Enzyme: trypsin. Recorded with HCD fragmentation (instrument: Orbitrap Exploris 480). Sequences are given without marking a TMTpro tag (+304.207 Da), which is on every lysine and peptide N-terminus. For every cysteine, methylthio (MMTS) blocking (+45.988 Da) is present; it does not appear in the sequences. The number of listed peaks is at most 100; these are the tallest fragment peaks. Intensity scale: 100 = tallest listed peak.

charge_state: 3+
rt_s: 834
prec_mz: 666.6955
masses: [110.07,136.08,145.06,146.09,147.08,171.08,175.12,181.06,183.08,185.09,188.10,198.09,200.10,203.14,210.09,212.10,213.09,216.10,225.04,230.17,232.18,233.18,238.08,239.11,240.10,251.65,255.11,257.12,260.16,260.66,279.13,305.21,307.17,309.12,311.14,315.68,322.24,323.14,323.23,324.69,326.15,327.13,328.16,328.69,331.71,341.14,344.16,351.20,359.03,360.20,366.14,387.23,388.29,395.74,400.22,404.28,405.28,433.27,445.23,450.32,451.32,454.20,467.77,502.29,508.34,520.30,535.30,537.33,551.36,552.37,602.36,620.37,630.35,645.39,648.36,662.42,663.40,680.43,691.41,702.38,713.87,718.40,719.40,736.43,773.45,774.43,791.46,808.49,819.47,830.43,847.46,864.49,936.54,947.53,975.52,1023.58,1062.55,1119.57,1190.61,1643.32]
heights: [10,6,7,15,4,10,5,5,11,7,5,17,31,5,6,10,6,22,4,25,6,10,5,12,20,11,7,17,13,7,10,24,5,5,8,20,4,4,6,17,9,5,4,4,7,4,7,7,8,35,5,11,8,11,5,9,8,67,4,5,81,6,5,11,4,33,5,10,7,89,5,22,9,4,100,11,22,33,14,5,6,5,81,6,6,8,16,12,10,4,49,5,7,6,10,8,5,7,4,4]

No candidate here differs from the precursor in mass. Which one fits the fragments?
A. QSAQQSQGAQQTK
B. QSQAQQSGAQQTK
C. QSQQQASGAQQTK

B
Count the b and y ions that match: 12 for A, 15 for B and 13 for C.

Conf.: secure
Interpreted peaks: b3 (648.36); y2 (552.37); b4 (719.40); y1 (451.32); b1 (433.27); b5 (847.46); b2 (520.30); y3 (680.43); QA internal (200.10); cleaved tag (305.21); a3 (620.37); SQ internal (216.10); y3-NH3 (663.40); QQ internal (257.12); SQ-H2O internal (198.09); y4-NH3 (791.46); a4 (691.41); y4 (808.49); y3-H2O (662.42); b2-H2O (502.29); y4-H2O²⁺ (395.74); b6 (975.52); a5 (819.47); QQS-H2O internal (326.15); b3-H2O (630.35); a1 (405.28); y7 (1023.58); b8 (1119.57); y3-H2O²⁺ (331.71); QQS internal (344.16); SG internal (145.06); y6 (936.54); a6 (947.53); SQ-CO internal (188.10); b7 (1062.55); b4-NH3 (702.38); QAQ internal (328.16); b5-NH3 (830.43); b9 (1190.61)